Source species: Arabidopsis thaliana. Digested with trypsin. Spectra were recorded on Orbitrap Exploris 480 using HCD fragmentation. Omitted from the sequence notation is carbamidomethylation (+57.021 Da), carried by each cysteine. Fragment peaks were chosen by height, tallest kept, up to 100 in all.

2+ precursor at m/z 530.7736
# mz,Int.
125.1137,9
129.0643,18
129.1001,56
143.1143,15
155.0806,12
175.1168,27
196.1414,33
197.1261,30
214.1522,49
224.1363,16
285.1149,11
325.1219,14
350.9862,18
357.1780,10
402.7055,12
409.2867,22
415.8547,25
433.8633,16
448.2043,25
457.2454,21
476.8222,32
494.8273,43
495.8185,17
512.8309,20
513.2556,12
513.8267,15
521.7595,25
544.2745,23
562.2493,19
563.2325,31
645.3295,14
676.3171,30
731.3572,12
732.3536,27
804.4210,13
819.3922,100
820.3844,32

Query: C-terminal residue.
The residue is arginine (R).

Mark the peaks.
175.12 is y(1) +R | 457.25 is y(4) +PAN | 544.27 is y(5) +S | 645.33 is y(6) +T | 732.35 is y(7) +S | 819.39 is y(8) +S | 224.14 is b(2)-H2O | 214.15 is a(2) | 521.76 is p-H2O++

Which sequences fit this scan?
{"QISSTSPANR": "firm, 99%"}

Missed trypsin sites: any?
None present.